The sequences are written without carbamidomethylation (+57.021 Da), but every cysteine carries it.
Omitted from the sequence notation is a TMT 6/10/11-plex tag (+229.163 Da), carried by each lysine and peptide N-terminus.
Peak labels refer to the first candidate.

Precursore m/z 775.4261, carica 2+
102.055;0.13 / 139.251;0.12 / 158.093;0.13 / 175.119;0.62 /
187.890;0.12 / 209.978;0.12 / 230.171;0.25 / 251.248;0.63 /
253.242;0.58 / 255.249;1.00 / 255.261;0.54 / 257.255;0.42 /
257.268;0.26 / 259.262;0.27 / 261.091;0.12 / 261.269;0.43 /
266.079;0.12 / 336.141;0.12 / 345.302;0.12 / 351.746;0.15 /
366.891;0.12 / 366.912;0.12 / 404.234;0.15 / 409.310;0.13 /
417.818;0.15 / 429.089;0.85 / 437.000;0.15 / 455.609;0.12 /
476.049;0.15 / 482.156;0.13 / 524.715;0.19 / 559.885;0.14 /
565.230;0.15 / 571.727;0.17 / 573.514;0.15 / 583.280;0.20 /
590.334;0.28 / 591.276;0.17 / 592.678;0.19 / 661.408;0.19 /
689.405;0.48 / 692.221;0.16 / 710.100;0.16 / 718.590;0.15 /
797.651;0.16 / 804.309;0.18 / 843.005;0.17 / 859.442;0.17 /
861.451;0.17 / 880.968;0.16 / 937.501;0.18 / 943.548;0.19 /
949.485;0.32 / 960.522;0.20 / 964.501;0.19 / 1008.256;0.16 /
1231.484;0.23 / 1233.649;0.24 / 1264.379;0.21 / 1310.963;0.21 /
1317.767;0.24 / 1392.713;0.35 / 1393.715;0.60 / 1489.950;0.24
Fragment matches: {"175.12": "y1+ +R", "861.45": "y7+", "960.52": "y8+ +V", "1233.65": "y11+ +SVS", "404.23": "b2+ +SS", "590.33": "b4+ +VS", "689.41": "b5+ +V", "949.49": "b7+ +ME", "158.09": "y1-NH3+", "661.41": "a5+", "102.06": "immonium E", "230.17": "cleaved tag"}
Best candidate: SSVSVMEEILAR [99%]
PTMs: only the fixed ones; Precursor error: -0.5 ppm; Share of listed intensity explained: 20%; Bonds covered: 6 of 11; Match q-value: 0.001; Taxon: Cyprinodon variegatus; Neutral mass: 1548.838 Da; Order not fixed by the main ion series: V3-S4, M6-E7, E8-A11

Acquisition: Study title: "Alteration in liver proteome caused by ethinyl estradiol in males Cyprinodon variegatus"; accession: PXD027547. Source organism: Cyprinodon variegatus. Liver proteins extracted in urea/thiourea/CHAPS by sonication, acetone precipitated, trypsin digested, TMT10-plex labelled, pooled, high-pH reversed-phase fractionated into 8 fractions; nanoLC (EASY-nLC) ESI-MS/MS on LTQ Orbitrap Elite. Conditions of this sample: run type: fraction series; material: liver; sex: male; TMT mix: 5 ethinyl estradiol 100 ng/L pools and 5 solvent control (DMSO) pools; time: 7 days exposure. Enzymatic digestion was performed using trypsin. Acquired on LTQ Orbitrap Elite.